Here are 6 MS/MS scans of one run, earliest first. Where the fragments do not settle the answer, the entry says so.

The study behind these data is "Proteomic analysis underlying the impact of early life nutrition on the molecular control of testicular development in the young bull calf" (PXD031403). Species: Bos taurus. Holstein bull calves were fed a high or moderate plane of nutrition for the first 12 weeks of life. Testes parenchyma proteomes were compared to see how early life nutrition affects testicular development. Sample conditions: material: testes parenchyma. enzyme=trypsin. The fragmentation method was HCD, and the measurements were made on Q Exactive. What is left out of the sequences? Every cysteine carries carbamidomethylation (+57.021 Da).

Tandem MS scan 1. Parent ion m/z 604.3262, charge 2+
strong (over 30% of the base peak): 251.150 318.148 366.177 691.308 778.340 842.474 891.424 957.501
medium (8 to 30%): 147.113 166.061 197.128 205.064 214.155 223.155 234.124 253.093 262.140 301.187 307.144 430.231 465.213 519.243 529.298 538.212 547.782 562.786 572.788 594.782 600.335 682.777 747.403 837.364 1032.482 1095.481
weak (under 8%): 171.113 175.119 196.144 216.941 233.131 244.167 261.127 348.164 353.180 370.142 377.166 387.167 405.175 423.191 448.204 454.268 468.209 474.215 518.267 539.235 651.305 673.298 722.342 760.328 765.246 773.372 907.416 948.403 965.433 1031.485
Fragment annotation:
ion	m/z
y1	175.119
a2	223.155
b2	251.150
b3-H2O	348.164
b3	366.177
y9^2	547.782
y5-NH3	600.335
y7	842.474
y8	957.501
What it could be:
1) IHDPQLVTER (strong, 90%)
Monoisotopic mass: 1206.6357 Da
Bonds covered: 4 of 9
Protein: Aspartate--tRNA ligase, cytoplasmic (DARS1, Q3SYZ4)
Probably mixed in: QIQDAIDM[Oxidation]EK/2 at m/z 603.79, with y1 147.113, y3 423.191, y5 651.305, y6 722.342, y7 837.364

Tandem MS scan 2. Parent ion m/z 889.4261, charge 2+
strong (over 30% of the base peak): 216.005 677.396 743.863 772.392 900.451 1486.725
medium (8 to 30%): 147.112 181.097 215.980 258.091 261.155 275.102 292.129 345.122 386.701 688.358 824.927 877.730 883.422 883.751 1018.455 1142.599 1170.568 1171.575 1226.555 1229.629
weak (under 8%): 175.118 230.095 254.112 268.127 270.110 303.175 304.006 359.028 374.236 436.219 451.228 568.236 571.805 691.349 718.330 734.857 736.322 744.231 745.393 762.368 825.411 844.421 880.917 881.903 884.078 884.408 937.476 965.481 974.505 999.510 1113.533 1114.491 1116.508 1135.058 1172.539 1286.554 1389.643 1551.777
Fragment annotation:
ion	m/z
y1	147.112
y2	261.155
b2-NH3	275.102
b2	292.129
internal PCS	345.122
y3	374.236
y10^2	571.805
y13-H2O^2	734.857
y13^2	743.863
precursor-NH3^2	880.917
y8	974.505
y10	1142.599
y11	1229.629
y12	1389.643
y13	1486.725
What it could be:
1) YQPCSPATQEELINK (very strong, 99%)
Monoisotopic mass: 1776.8352 Da
Bonds covered: 8 of 14
Protein: Elongation factor G, mitochondrial (GFM1, A0AAA9TGR1)

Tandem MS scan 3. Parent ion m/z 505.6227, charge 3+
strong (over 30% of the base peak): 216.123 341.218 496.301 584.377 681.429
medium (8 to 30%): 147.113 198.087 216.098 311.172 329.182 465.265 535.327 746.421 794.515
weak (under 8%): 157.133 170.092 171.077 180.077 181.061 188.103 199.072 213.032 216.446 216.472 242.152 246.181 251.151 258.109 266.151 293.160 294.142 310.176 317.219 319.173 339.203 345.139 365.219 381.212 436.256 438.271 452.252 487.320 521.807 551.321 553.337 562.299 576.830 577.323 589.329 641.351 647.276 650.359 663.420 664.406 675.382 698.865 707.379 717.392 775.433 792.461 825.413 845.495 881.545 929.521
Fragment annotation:
ion	m/z
y1	147.113
b2	242.152
y6	589.329
y8	717.392
What it could be:
1) IQQLTTLGAAQATAK (weak, 50%)
2) anything else (weak, 50%)
Probably mixed in: QSLPPGLAVK/2 at m/z 505.31, with b2 216.098, y2 246.181, y3 317.219, b3 329.182, y5 487.320, y6 584.377, y7 681.429, y8 794.515, y9 881.545

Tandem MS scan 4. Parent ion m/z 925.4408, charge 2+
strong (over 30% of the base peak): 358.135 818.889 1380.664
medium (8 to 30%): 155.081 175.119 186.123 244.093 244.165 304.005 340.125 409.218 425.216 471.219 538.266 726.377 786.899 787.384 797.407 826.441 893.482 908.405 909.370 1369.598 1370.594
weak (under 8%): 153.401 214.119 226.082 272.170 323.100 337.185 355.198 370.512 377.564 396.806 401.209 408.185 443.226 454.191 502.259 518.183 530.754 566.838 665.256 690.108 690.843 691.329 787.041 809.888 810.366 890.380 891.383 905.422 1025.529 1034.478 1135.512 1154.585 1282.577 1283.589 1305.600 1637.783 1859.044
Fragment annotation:
ion	m/z
a2	186.123
b2	214.119
y2	244.165
y3-NH3	355.198
y15-H2O^2	809.888
y15-NH3^2	810.366
y15^2	818.889
y8	905.422
y10	1135.512
y11	1282.577
y11 iso1	1283.589
y12	1369.598
y12 iso1	1370.594
What it could be:
1) NVPGISFTENM[Oxidation]GTNQPK (strong, 90%)
Monoisotopic mass: 1848.8676 Da
Bonds covered: 6 of 16
Protein: E3 SUMO-protein ligase RanBP2 (RANBP2, A0A3Q1LLS4)

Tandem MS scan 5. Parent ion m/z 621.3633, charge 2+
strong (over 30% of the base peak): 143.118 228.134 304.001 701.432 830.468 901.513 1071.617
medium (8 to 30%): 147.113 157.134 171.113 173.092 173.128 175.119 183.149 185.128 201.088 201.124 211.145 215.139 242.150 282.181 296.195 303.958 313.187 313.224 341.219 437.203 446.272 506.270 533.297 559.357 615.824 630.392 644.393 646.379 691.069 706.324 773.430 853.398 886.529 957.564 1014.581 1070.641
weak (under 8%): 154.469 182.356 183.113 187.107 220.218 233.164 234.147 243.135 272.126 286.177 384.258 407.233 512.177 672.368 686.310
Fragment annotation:
ion	m/z
a2	143.118
internal LA-CO	157.134
b2	171.113
internal AE-CO	173.092
internal LS-CO	173.128
y1	175.119
internal LS-H2O	183.113
internal LA	185.128
internal AE	201.088
internal LS	201.124
b3	228.134
internal GLA	242.150
internal AEA	272.126
a4	313.224
b4	341.219
y4	446.272
y5	559.357
y6	630.392
y7	701.432
y8	830.468
y9	901.513
y11	1071.617
What it could be:
1) AVGLAEAALSLAR (very strong, 99%)
Monoisotopic mass: 1240.7139 Da
Bonds covered: 9 of 12
Protein: Chromosome 10 C14orf93 homolog (C10H14orf93, Q2T9R0)

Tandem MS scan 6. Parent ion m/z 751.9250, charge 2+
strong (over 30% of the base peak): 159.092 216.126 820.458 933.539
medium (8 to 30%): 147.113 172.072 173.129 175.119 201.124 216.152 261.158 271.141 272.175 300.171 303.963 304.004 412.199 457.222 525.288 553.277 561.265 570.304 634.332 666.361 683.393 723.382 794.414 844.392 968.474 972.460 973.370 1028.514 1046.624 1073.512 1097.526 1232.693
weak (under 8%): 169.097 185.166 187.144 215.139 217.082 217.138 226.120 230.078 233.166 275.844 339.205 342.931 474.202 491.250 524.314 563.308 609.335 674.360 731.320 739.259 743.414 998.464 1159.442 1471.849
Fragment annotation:
ion	m/z
y1	147.113
imm. W	159.092
internal PA	169.097
b2	172.072
b3	271.141
internal WL-CO	272.175
internal WL	300.171
b4	457.222
y4	524.314
b5-NH3	553.277
internal PAQTY	561.265
b5	570.304
b6-NH3	666.361
b6	683.393
precursor-NH3^2	743.414
y7	820.458
y8	933.539
y9	1046.624
y10	1232.693
What it could be:
1) GNVWLIPAQTYLK (very strong, 99%)
Monoisotopic mass: 1501.8293 Da
Bonds covered: 7 of 12
Protein: Cullin 7 (CUL7, E1BK00)